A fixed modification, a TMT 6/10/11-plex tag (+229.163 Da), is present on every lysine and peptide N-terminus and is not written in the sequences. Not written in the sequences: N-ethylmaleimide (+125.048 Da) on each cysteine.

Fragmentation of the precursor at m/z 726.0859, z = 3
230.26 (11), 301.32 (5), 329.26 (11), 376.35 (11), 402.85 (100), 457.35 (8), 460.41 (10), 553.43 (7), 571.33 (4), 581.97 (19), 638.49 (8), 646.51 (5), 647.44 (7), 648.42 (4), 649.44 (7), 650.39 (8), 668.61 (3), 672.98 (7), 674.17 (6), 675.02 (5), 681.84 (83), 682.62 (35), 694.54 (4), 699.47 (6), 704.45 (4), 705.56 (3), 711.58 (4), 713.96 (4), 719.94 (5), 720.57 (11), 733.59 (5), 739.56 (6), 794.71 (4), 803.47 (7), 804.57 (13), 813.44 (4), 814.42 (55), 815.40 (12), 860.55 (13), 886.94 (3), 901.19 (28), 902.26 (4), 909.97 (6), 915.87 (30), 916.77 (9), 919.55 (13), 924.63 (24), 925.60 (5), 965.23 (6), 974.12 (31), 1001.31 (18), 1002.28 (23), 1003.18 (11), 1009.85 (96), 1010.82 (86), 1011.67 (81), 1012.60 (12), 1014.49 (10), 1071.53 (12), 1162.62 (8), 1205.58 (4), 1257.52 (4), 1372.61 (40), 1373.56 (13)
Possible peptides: {"VQNQDSLGWDAKK": "99%"}
Molecular formula: C88[13C]12H161N22[15N]3O28
Share of listed intensity explained: 48%
Bonds covered: 12 of 12
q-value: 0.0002
Protein: Iron-sulfur clusters transporter ABCB7, mitochondrial (Abcb7, Q61102)
Protein's organism: Mus musculus
Measured neutral mass: 2175.236 Da
Stretches of unproven order: none
Peak annotations: 329.26 b1; 376.35 y1; 402.85 y3^2; 457.35 b2; 460.41 y4^2; 571.33 b3; 581.97 y6^2; 638.49 y7^2; 672.98 y8-18^2; 681.84 y8^2; 699.47 b4; 733.59 y2; 739.56 y9^2; 803.47 y10^2; 804.57 y3; 814.42 b5; 815.40 b5 M+1; 860.55 y11^2; 901.19 b12^2; 919.55 y4; 924.63 y12^2; 1014.49 b7; 1071.53 b8; 1162.62 y6; 1257.52 b9; 1372.61 b10; 1373.56 b10 M+1

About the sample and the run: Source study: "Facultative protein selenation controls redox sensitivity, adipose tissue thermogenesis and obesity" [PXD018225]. organism=Mus musculus. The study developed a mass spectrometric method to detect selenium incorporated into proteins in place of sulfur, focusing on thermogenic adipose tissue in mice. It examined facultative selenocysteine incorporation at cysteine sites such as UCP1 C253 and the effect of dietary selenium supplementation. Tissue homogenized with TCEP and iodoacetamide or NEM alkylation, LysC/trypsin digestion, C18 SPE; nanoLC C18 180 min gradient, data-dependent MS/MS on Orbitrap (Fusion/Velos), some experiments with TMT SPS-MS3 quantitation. The digestion used trypsin. Instrument = LTQ Orbitrap Velos; fragmentation = CID. Expect fragment mass errors of up to 0.5 m/z.